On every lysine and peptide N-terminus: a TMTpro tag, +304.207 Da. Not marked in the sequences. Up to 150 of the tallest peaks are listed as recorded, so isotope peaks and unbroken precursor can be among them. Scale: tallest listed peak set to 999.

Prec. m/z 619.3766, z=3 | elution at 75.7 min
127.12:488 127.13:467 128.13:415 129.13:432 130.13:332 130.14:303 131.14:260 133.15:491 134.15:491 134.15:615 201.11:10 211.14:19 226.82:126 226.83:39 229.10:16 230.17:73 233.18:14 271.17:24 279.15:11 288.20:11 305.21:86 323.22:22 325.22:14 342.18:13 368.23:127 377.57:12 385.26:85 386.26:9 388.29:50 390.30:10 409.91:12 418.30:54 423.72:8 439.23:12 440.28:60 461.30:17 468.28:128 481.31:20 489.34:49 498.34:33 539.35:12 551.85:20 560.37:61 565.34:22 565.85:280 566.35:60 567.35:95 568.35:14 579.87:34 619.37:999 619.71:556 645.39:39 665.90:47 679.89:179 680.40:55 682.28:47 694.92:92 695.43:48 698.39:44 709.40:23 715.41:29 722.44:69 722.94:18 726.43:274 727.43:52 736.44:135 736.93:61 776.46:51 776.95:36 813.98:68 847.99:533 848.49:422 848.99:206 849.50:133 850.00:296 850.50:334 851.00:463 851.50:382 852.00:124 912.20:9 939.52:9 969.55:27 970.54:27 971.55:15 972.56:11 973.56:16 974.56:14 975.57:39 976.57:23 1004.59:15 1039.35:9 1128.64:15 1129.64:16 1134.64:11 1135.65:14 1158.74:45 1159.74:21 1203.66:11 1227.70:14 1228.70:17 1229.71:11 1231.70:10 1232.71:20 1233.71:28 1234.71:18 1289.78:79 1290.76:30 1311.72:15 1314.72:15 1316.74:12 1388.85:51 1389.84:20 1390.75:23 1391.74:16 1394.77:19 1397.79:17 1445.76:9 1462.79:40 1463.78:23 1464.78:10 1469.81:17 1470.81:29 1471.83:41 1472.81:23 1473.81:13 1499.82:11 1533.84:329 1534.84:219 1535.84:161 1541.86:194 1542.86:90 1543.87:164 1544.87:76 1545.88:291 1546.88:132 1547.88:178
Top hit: YVMKPMLPIR
P(correct): 0.99
Modified residues: only the fixed ones
Calculated mass: 1855.1073 Da
Bonds covered: 7 of 9
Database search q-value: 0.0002
Neutral mass: 1855.108 Da
Order taken from the database: P5-M6, I9-R10
Peak annotations:
mz,ion
619.37,parent+++
134.15,tag reporter
133.15,tag reporter
134.15,tag reporter
127.12,tag reporter
127.13,tag reporter
129.13,tag reporter
128.13,tag reporter
130.13,tag reporter
130.14,tag reporter
565.85,b4++
726.43,y6
131.14,tag reporter
679.89,b6++
736.44,b7++
468.28,b1
368.23,y3-NH3
567.35,b2
694.92,y9++
305.21,intact tag
385.26,y3
1289.78,y8
736.93,b7++ isotope
566.35,b4++ isotope
440.28,a1
680.40,b6++ isotope
727.43,y6 isotope
776.46,b8-NH3++
1388.85,y9
695.43,y9++ isotope
1158.74,y7
698.39,b3
645.39,y8++
776.95,b8-NH3++ isotope
579.87,y7++
498.34,y4
271.17,y2-NH3
709.40,y6-NH3
1159.74,y7 isotope
481.31,y4-NH3
568.35,b2 isotope
342.18,internal-PML
539.35,a2
288.20,y2
386.26,y3 isotope

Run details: The proteins underwent trypsin digestion. Instrument = Orbitrap Fusion Lumos.